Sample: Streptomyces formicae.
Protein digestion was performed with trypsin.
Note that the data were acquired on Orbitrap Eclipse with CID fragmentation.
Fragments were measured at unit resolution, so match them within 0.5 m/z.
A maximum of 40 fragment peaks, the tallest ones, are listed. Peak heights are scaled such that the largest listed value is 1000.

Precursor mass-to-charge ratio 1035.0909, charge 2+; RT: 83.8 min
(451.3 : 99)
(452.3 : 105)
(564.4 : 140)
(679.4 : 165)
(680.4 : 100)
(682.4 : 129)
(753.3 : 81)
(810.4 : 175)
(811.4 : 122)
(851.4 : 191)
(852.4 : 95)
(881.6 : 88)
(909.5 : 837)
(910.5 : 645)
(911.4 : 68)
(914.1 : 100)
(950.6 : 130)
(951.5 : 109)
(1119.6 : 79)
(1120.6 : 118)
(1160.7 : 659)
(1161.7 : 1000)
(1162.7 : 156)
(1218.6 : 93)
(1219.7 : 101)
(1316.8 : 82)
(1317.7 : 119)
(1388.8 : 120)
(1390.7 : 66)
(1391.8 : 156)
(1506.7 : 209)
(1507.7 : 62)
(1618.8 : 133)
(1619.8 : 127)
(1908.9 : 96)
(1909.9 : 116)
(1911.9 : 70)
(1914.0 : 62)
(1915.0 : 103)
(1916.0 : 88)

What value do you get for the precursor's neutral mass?
Result 2068.167 Da; calc: (m/z − 1.00728) × 2.

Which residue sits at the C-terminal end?
Lysine, i.e. K.

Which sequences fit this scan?
(+304.21)-FTEAGVPIVGDDIK(+304.21)
Conf.: secure, 99%

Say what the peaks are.
y1 = 451.3 | b1 = 452.3 | y2 = 564.4 | y3 = 679.4 | b3 = 682.4 | b4 = 753.3 | b5 = 810.4 | y5 = 851.4 | y5 M+1 = 852.4 | a6 = 881.6 | b6 = 909.5 | y6 = 950.6 | b8 = 1119.6 | y8 = 1160.7 | b9 = 1218.6 | y10 = 1316.8 | b11 = 1390.7 | b13 = 1618.8 | b13 M+1 = 1619.8

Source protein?
Inositol-3-phosphate synthase (J4032_36500, A0ABY3WU94), residues 174 to 187; the same sequence is also encoded elsewhere (other genes: 1).

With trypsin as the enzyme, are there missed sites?
Missed sites: 0.